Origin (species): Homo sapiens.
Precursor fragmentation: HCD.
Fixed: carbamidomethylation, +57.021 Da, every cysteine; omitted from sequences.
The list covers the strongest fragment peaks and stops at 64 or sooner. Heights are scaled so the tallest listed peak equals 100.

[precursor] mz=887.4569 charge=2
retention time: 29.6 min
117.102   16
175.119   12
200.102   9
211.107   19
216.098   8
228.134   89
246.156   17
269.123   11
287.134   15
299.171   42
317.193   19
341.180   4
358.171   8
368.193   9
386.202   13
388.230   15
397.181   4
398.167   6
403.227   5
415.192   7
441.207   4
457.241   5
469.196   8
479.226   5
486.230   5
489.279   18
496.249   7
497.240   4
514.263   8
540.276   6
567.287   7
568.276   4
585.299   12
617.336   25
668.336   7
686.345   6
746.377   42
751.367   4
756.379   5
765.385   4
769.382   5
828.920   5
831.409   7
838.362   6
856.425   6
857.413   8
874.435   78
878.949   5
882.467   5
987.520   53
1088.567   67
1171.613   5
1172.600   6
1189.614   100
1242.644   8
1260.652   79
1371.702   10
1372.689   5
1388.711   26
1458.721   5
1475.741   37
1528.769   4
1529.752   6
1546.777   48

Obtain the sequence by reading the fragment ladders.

The precursor is at m/z 887.4569, its charge is 2+, and its neutral mass is 1772.899 Da.

y fragments, read from the C-terminus, starting with one water and one proton (19.018):
y1 175.119: +156.101 = R
y2 246.156: +71.037 = A
y3 317.193: +71.037 = A
y4 388.230: +71.037 = A
y5 489.279: +101.049 = T
y6 617.336: +128.057 = Q
y7 746.377: +129.041 = E
y8 874.435: +128.058 = Q
y9 987.520: +113.085 = L/I
y10 1088.567: +101.047 = T
y11 1189.614: +101.047 = T
y12 1260.652: +71.038 = A
y13 1388.711: +128.059 = Q
y14 1475.741: +87.030 = S
y15 1546.777: +71.036 = A
MH+ exceeds the last y ion by 227.13, corresponding to a gap consistent with A + R, or L/I + N, or Q + V

b ions read from the N-terminal end; the starting point is a proton (1.007):
b2 228.134: +227.127 = a gap consistent with A + R, or L/I + N, or Q + V
b3 299.171: +71.037 = A
b4 386.202: +87.031 = S
b5 514.263: +128.061 = Q
b6 585.299: +71.036 = A
b7 686.345: +101.046 = T
b ion 1528.769: +842.424 = unidentified residues
The gap from the last b ion to the whole peptide (MH+, less water) is 227.13, which corresponds to a gap consistent with A + R, or L/I + N, or Q + V

The steps fix <gap 227.127>ASQATTLQEQTAAAR, where a mass stands for residues that they leave open. I and L are not distinguished.

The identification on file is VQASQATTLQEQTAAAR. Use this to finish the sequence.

The gap of 227.127 is VQ, calculated 227.127.
Its calculated mass is 1772.902 Da, and the precursor gives 1772.899.

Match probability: 99%
Assignments: 1189.614 [y(11)], 228.134 [b(2)], 1260.652 [y(12)], 874.435 [y(8)], 1088.567 [y(10)], 987.520 [y(9)], 1546.777 [y(15)], 299.171 [b(3)], 746.377 [y(7)], 1475.741 [y(14)], 1388.711 [y(13)], 617.336 [y(6)], 317.193 [y(3)], 211.107 [b(2)-NH3], 489.279 [y(5)], 246.156 [y(2)], 388.230 [y(4)], 287.134 [QAS internal], 386.202 [b(4)], 175.119 [y(1)], 585.299 [b(6)], 269.123 [QAS-H2O internal], 368.193 [b(4)-H2O], 200.102 [QA internal], 1242.644 [y(12)-H2O], 358.171 [ASQA internal], 514.263 [b(5)], 857.413 [y(8)-NH3], 216.098 [SQ internal], 668.336 [b(7)-H2O], 496.249 [b(5)-H2O], 567.287 [b(6)-H2O], 415.192 [QASQ internal], 856.425 [y(8)-H2O], 1529.752 [y(15)-NH3], 686.345 [b(7)], 878.949 [prec-NH3 2+], 769.382 [b(8)-H2O], 882.467 [b(9)-H2O], 1171.613 [y(11)-H2O], 1458.721 [y(14)-NH3], 828.920 [y(16)-H2O 2+], 1528.769 [b(15)], 765.385 [y(15)-NH3 2+], 568.276 [b(6)-NH3], 497.240 [b(5)-NH3]